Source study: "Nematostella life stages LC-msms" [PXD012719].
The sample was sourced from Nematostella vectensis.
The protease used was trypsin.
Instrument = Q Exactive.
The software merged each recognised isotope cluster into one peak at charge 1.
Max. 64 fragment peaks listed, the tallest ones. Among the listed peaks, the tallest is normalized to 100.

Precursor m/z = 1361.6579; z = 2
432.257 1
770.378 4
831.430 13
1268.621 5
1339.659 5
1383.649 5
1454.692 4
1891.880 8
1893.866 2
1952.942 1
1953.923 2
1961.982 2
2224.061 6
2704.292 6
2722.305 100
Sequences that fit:
1) AQALDRDGNLVDDFVFDGGVGEIGSR, 60%
Annotation:
432.257 1 y4
770.378 4 b7
831.430 13 y9
1268.621 5 b12
1339.659 5 y13
1383.649 5 b13
1454.692 4 y14
1891.880 8 b17
1893.866 2 ?
1952.942 1 y19
1953.923 2 ?
1961.982 2 ?
2224.061 6 y21
2704.292 6 ?
2722.305 100 precursor